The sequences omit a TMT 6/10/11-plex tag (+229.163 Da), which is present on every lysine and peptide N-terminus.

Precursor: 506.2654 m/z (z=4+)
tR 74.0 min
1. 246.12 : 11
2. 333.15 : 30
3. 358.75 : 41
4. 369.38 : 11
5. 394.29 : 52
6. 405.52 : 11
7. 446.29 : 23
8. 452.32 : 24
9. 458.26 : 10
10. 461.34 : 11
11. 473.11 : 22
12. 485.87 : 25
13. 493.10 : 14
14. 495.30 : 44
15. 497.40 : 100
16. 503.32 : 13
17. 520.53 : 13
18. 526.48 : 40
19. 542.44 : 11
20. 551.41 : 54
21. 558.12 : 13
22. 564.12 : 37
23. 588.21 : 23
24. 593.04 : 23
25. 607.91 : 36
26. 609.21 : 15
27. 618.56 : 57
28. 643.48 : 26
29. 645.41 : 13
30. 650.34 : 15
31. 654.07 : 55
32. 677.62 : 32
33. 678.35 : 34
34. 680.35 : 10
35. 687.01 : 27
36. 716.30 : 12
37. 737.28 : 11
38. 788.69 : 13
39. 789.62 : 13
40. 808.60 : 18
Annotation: y2 246.12, y3 333.15, y4 446.29, y5 503.32, y6 650.34, y7 737.28, y7 2+ 369.38, y9 2+ 461.34, y12 2+ 618.56, y13 2+ 654.07, b4 588.21, b5 716.30, b9 2+ 551.41, b10 2+ 607.91, b11 2+ 643.48, b12 2+ 687.01, b9-H2O 2+ 542.44
First choice: GDADQASNILASFGLSAR, 99%
Modified residues: only the fixed ones; Elemental formula: C83[13C]4H141N24[15N]O30; Calculated mass: 2021.0381 Da; Precursor error: -2.8 ppm; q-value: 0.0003; Protein's organism: Homo sapiens; Stretches of unproven order: G1-D4, S7-I9, A17-R18

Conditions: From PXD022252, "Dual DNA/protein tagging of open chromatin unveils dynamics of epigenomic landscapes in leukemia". Biological source: Homo sapiens. The sample: material: nuclear lysate; extract: streptavidin enrichment of biotin-tagged chromatin proteins. Proteins were digested with trypsin. The mass spectrometer used was LTQ Orbitrap, with CID as the fragmentation method. The fragment scans are low resolution (about ±0.5 m/z).